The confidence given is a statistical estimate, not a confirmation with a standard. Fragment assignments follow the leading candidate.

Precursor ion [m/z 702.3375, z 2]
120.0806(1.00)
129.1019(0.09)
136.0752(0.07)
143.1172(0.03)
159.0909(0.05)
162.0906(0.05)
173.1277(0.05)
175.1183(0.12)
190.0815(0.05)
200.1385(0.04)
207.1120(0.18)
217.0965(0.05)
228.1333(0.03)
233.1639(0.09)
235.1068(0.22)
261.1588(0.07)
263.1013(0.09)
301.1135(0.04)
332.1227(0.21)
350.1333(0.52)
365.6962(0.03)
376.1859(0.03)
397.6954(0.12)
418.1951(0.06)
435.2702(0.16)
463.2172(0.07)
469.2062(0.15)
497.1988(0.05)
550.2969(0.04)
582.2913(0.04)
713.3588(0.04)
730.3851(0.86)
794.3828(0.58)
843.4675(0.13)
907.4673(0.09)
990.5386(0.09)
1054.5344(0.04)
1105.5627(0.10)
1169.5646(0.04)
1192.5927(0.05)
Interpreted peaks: 175.1183 [y1 +R], 435.2702 [y3 +FL], 550.2969 [y4 +D], 794.3828 [y6 +PM[Oxidation]], 397.6954 [y6++], 907.4673 [y7 +L], 1054.5344 [y8 +F], 1169.5646 [y9 +D], 235.1068 [b2 +FS], 350.1333 [b3 +D], 497.1988 [b4 +F], 730.3851 [y6-CH4SO], 365.6962 [y6-CH4SO++], 843.4675 [y7-CH4SO], 990.5386 [y8-CH4SO], 1105.5627 [y9-CH4SO], 1192.5927 [y10-CH4SO], 217.0965 [b2-H2O], 332.1227 [b3-H2O], 207.1120 [a2], 469.2062 [a4], 233.1639 [FL-CO internal], 261.1588 [FL internal], 263.1013 [DF internal], 376.1859 [DFL internal], 463.2172 [SDFL internal], 120.0806 [imm. F]
Best hit: FSDFLPM[Oxidation]DFLR
Match confidence: 99%
Other candidates: n/a
PTMs: oxidation on M7; Elemental formula: C66H94N14O18S; Calculated monoisotopic mass: 1402.6591 Da; Error: +0.9 ppm; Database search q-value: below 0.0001

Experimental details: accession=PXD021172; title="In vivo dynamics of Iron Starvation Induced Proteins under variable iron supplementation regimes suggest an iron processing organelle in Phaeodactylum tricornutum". The sample material stems from Phaeodactylum tricornutum. The sample: material: cells. The proteins had been digested by trypsin. The experiment used Q Exactive Plus as its mass spectrometer.